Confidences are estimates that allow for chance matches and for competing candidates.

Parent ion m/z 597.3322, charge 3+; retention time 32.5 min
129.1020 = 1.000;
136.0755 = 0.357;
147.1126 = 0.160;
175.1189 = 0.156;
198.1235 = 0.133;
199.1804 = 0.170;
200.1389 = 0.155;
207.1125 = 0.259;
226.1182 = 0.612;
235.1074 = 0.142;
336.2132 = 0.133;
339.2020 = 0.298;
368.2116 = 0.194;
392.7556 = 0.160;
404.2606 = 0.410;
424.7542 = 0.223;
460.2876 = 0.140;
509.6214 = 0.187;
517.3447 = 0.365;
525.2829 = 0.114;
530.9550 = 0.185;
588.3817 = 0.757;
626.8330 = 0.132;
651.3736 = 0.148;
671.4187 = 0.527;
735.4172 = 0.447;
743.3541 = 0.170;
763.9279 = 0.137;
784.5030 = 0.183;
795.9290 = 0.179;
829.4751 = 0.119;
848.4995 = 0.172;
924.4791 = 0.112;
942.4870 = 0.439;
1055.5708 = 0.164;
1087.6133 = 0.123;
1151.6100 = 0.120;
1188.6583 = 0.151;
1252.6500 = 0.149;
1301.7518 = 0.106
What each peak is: 147.1126 y1; 404.2606 y3; 517.3447 y4; 588.3817 y5; 735.4172 y6; 368.2116 y6(2+); 848.4995 y7; 424.7542 y7(2+); 1151.6100 y10; 1252.6500 y11; 626.8330 y11(2+); 795.9290 y14(2+); 530.9550 y14(3+); 200.1389 b2; 942.4870 b9; 1055.5708 b10; 129.1020 y1-H2O; 671.4187 y6-CH4SO; 336.2132 y6-CH4SO(2+); 784.5030 y7-CH4SO; 392.7556 y7-CH4SO(2+); 1087.6133 y10-CH4SO; 1188.6583 y11-CH4SO; 763.9279 y14-CH4SO(2+); 924.4791 b9-H2O; 198.1235 int PQ-CO; 226.1182 int PQ; 339.2020 int PQL
Sequence: KAPQLTSSELM[Oxidation]AITRK (high, 99%)
Mods: oxidation on M11; Elemental formula: C76H136N22O25S; Matched intensity: 79%; Protein's organism: Homo sapiens; Stretches of unproven order: K1-A2, P3-L5, S7-E9, T14-R15

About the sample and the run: The sample was taken from Homo sapiens. Sample details: clinical group: histologically normal; time: fetal; material: heart; extract: basic reversed-phase peptide fractionation; method: basic reversed-phase fractionation, LTQ Orbitrap Elite; fraction: 10. Enzymatic digestion was performed using trypsin. The experiment used HCD for fragmentation.